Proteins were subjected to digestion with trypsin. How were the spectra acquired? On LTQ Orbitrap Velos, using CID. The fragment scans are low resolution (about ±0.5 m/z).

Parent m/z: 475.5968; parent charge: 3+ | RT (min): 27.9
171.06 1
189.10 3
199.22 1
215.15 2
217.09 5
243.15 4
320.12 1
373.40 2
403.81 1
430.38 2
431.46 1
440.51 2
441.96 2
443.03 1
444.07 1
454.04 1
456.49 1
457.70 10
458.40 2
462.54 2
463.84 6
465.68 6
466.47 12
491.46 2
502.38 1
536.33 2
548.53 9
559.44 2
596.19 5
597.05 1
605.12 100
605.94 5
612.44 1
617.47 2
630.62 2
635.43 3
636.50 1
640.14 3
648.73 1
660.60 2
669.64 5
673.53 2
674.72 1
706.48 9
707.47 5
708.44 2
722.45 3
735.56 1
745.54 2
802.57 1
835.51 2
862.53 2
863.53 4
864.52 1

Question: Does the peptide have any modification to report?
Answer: No, none to report.

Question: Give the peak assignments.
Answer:
605.12  y_10++
548.53  y_9++
669.64  y_11++
217.09  b_2
189.10  a_2
640.14  b_11++
660.60  y_11-H2O++
745.54  y_6
441.96  y_7++

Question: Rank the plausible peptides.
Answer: SELNVHKDLLEK 0.99

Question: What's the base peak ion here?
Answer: m/z 605.12 is y_10++: the last 10 residues (LNVHKDLLEK), charge 2+.

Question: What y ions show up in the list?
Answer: y6, y7, y9, y10 and y11.